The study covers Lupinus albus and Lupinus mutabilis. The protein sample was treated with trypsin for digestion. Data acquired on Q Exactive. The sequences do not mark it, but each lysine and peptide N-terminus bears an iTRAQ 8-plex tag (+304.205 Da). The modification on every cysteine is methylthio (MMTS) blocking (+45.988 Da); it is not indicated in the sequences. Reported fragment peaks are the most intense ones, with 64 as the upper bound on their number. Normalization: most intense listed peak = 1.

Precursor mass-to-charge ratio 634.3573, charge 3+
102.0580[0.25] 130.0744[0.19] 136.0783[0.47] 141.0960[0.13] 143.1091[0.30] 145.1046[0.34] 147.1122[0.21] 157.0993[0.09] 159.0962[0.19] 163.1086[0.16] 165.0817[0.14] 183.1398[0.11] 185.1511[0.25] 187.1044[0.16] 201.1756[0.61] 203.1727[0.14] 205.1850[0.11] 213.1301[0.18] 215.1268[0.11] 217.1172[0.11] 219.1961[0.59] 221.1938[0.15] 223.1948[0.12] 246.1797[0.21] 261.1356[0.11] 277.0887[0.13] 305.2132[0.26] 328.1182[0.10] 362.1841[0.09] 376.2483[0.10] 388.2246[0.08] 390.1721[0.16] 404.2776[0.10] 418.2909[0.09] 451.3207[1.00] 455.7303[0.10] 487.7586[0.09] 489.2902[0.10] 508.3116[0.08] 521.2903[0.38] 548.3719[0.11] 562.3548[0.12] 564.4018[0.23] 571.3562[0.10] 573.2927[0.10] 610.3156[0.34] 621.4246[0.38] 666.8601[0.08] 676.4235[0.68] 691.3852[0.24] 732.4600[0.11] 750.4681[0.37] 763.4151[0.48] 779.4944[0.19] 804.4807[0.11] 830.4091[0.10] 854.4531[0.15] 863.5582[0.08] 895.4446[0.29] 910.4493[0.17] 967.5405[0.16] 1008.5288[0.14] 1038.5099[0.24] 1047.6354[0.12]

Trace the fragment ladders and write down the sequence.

The precursor is at m/z 634.3573, its charge is 3+, and its neutral mass is 1900.050 Da.

The y series is read from the C-terminus and starts from water plus a proton (19.018):
y1 451.3207: +432.3029 = K(+304.21)
y2 564.4018: +113.0811 = L/I
y3 621.4246: +57.0228 = G
y4 750.4681: +129.0435 = E
y5 863.5582: +113.0901 = L/I
Delta mass, final y ion to intact peptide (MH+): 1037.50 = an open gap

The b-ion series, read from the N-terminus, with a start of 1.007 (one proton):
b2 521.2903: +520.2830 = a gap that may be D + T, or E + S, after taking off the terminal +304.21 (this step gives no order)
b4 763.4151: +242.1248 = a gap that may be E + L/I (this step gives no order)
b5 910.4493: +147.0342 = M(+15.99)
b6 1038.5099: +128.0606 = Q

That gives [520.2830 Da][242.1248 Da]M[Oxidation]QLEGLK; these steps do not settle the rest. L = Leu or Ile.

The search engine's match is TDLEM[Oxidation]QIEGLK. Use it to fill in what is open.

520.2830: [iTRAQ8plex]-TD, 520.280 by calculation
242.1248: LE, 242.127 by calculation
Its calculated mass is 1900.044 Da, and the precursor gives 1900.050.

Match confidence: 0.99
Assignments: 305.2132 = intact tag; 390.1721 = internal-LEM[Oxidation]; 451.3207 = y1+; 521.2903 = b2+; 564.4018 = y2+; 621.4246 = y3+; 732.4600 = y4-H2O+; 750.4681 = y4+; 763.4151 = b4+; 863.5582 = y5+; 910.4493 = b5+; 1038.5099 = b6+